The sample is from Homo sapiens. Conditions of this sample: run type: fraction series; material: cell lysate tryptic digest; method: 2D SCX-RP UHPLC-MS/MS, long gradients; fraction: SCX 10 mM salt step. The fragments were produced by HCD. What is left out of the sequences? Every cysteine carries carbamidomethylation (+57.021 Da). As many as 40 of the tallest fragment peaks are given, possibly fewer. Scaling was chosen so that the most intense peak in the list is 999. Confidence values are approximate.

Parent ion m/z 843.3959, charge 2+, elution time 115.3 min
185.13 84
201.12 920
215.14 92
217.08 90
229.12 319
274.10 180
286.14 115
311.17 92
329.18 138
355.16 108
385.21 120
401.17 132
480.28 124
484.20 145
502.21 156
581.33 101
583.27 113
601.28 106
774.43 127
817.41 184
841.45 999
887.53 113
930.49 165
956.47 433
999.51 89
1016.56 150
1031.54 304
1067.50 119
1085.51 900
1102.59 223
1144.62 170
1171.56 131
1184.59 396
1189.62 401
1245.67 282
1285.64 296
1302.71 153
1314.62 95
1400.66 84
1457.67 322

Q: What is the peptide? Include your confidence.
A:
* DIGDTVEDPYTSFVK (prob. 0.99)

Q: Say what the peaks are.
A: 201.12 = a2, 217.08 = DT internal, 229.12 = b2, 274.10 = GDT internal, 286.14 = b3, 401.17 = b4, 480.28 = y4, 484.20 = b5-H2O, 502.21 = b5, 581.33 = y5, 583.27 = b6-H2O, 601.28 = b6, 841.45 = y7, 956.47 = y8, 1067.50 = y9-H2O, 1085.51 = y9, 1184.59 = y10, 1285.64 = y11, 1400.66 = y12, 1457.67 = y13
Likely interfering peptide: LAAELSATLEQAAATAR, 2+, precursor 843.96. Ions: 185.13 = b2, 385.21 = b4, 817.41 = y8, 930.49 = y9, 1031.54 = y10, 1102.59 = y11, 1189.62 = y12, 1302.71 = y13